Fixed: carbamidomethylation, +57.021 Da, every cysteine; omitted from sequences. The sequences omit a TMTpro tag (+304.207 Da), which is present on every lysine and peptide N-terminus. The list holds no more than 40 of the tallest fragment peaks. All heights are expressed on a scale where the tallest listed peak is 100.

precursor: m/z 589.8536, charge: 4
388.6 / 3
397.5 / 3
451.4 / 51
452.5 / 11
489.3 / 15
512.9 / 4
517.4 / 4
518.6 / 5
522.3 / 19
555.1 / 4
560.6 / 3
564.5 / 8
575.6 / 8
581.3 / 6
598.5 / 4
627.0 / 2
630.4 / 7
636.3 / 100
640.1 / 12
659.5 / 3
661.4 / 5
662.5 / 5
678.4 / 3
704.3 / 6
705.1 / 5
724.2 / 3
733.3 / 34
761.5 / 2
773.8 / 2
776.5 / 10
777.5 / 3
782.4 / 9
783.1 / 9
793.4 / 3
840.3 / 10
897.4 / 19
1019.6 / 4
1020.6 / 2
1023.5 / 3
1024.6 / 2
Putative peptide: KELGLEEGVDNLK - 0.99
Mods: only the fixed ones
Calculated monoisotopic mass: 2355.3831 Da
Precursor error: +0.9 ppm
Explained intensity: 44%
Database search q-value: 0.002
Protein match: DnaJ homolog subfamily C member 9 (Dnajc9, Q91WN1)
Residues: 205-217
Organism: Mus musculus
Observed mass: 2355.385 Da
Fragment ions: 451.4 [y1 +K] | 564.5 [y2 +L] | 678.4 [y3 +N] | 793.4 [y4 +D] | 640.1 [b6 2+] | 733.3 [b8 2+ +EG] | 782.4 [b9 2+ +V] | 840.3 [b10 2+ +D] | 897.4 [b11 2+ +N] | 776.5 [y4-NH3] | 1019.6 [b4-NH3] | 452.5 [y1 iso1] | 777.5 [y4-NH3 iso1] | 1020.6 [b4-NH3 iso1]

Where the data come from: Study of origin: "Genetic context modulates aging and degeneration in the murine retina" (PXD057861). The biological material was derived from Mus musculus. Sample details: material: retina; mixed conditions: nine mouse strains at 4, 12 and 18 months, both sexes, plus pooled carrier channel. The enzyme used for digestion was trypsin. The instrument was Orbitrap Eclipse, and the fragmentation method was CID. Fragment masses are of low resolution, good to about 0.5 m/z.